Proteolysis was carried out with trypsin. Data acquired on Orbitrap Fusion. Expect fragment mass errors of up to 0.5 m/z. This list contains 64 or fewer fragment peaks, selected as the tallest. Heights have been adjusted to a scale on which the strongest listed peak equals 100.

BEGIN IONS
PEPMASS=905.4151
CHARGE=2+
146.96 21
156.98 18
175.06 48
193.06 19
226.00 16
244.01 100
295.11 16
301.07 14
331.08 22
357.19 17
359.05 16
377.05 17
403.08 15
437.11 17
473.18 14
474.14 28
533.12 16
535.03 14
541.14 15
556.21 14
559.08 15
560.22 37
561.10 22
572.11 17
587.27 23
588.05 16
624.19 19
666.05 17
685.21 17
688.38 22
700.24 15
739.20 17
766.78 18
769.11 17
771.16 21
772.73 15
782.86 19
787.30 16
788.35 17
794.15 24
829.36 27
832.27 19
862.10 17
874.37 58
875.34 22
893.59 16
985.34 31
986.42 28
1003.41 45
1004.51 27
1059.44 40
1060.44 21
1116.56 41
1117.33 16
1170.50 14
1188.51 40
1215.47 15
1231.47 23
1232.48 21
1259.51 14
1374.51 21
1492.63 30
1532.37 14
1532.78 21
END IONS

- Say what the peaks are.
  357.19 [y3], 587.27 [y5], 700.24 [y6], 829.36 [y7], 1059.44 [y9], 1188.51 [y10], 1259.51 [y11], 1374.51 [y12], 862.10 [y16++], 175.06 [b2], 226.00 [y2-H2O], 1170.50 [y10-H2O], 156.98 [b2-H2O], 331.08 [b4-H2O], 533.12 [b6-H2O], 146.96 [a2 or y1], 244.01 [y2 or b3-H2O], 1060.44 [y9 M+1]

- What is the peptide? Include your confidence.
  - SSSSSDAETEELTELPK - 99%